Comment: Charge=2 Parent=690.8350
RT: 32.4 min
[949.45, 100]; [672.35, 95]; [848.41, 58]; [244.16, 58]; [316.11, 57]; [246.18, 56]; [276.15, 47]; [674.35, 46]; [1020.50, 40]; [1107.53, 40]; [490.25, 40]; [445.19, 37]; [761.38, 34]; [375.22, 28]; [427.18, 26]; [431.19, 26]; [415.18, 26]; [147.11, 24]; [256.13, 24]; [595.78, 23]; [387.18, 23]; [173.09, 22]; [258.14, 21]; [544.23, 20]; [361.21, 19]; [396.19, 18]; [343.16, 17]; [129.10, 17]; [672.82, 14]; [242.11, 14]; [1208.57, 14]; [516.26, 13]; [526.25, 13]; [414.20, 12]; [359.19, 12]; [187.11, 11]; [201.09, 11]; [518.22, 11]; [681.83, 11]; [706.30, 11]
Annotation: 147.11 = y1; 244.16 = y2; 359.19 = y3; 674.35 = y6; 761.38 = y7; 848.41 = y8; 949.45 = y9; 1020.50 = y10; 1107.53 = y11; 1208.57 = y12; 173.09 = b2; 129.10 = y1-18; 595.78 = y12-18^2; 256.13 = b3-18; 343.16 = b4-18; 414.20 = b5-18; 681.83 = precursor-18^2; 431.19 = internal PAFD
Putative peptide: ATTSATSSPAFDPK - very strong, 99%
Modified residues: none | Calculated mass: 1379.6569 Da | Bond coverage: 10 of 13 | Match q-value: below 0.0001 | Observed mass: 1379.655 Da | Termini: one end was not made by the enzyme | Order not fixed by the main ion series: A1-T2, P9-F11

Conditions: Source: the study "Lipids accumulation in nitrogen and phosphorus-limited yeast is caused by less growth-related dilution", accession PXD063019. Species listed for the study: Yarrowia lipolytica and Rhodotorula toruloides. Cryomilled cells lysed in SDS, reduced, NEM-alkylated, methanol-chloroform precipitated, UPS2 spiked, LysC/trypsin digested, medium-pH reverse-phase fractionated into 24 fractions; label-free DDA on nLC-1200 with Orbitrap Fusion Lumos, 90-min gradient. Experimental condition: strain: IFO0880; material: cells; method: label-free data-dependent acquisition, Orbitrap Fusion Lumos. The sample was digested using trypsin. These are HCD spectra.